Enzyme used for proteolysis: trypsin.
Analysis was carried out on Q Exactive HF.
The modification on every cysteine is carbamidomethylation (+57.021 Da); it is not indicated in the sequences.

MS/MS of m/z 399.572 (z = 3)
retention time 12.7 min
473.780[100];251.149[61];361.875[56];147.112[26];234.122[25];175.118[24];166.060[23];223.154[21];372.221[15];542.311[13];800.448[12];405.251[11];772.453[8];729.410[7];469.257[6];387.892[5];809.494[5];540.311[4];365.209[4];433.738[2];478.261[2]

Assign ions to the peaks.
* 147.112 = y1+
* 223.154 = a2+
* 251.149 = b2+
* 361.875 = y10+++
* 372.221 = y4+
* 405.251 = y8++
* 473.780 = y9++
* 540.311 = y6+
* 542.311 = y10++
* 809.494 = y8+

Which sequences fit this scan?
1. LHHLRPAPGAK: 99%